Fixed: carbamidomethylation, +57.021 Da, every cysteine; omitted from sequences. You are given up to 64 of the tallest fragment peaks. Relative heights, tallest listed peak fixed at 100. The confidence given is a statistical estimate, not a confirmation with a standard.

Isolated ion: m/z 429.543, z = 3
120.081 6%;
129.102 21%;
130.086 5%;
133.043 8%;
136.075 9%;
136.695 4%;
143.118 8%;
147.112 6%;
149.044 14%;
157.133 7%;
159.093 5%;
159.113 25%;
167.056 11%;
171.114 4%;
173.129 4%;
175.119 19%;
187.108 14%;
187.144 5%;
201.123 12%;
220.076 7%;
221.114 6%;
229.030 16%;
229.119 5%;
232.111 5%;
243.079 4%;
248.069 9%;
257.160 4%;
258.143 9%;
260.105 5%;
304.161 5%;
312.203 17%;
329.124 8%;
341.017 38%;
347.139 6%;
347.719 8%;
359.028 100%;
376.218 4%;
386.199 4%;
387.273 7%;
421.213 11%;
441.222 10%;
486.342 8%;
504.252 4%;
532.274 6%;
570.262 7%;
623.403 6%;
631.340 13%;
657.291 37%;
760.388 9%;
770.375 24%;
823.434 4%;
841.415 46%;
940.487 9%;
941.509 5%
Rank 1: VCSVALSEHER
ID confidence: 0.99
Other contenders: none in contention
Formula: C52H87N17O19S; Calculated mass: 1285.6085 Da; Matched intensity: 33%; Protein's organism: Homo sapiens; Stretches of unproven order: V1-C2
Annotated peaks: 175.119 -> y1 | 304.161 -> y2 | 441.222 -> y3 | 221.114 -> y3²⁺ | 570.262 -> y4 | 657.291 -> y5 | 770.375 -> y6 | 841.415 -> y7 | 421.213 -> y7²⁺ | 940.487 -> y8 | 260.105 -> b2 | 347.139 -> b3 | 329.124 -> b3-H2O | 232.111 -> a2 | 258.143 -> internal-SVA | 133.043 -> Imm-C(cam)

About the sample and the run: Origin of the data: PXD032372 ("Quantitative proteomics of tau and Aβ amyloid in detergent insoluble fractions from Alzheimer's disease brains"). This one is from Homo sapiens. Experimental condition: material: frontal cortex; clinical group: Alzheimer's disease. enzyme=trypsin. The instrument was Orbitrap Eclipse, and the fragmentation method was HCD.